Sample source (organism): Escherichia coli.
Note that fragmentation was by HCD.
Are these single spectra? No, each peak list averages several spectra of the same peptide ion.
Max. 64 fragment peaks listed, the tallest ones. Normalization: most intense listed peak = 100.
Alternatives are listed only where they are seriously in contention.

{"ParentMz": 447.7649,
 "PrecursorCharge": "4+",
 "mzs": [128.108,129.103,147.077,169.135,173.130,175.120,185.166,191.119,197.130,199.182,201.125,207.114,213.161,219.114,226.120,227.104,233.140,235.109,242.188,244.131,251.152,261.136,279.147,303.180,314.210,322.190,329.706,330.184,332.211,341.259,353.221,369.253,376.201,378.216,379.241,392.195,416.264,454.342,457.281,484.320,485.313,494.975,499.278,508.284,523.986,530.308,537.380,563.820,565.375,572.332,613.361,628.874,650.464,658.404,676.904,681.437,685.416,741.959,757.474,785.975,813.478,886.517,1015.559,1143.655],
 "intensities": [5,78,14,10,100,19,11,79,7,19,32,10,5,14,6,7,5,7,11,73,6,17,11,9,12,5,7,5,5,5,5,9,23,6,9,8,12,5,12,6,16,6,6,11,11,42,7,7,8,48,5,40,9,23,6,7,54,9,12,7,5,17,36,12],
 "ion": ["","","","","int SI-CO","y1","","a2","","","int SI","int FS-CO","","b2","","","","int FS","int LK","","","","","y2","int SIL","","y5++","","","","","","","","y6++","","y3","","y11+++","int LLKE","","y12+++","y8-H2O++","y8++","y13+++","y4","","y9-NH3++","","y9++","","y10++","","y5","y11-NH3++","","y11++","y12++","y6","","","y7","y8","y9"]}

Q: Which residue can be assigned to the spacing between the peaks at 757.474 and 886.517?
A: The residue matching the gap of 129.043 is glutamate (E), residue mass 129.043.

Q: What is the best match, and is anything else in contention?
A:
* AFSILLKEEVKNIQR, probability 99%

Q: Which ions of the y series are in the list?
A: y1, y2, y3, y4, y5, y6, y7, y8, y9, y10, y11, y12 and y13.

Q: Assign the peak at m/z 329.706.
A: The identity of the m/z 329.706 peak is y5++: the last 5 residues (KNIQR), charge 2+.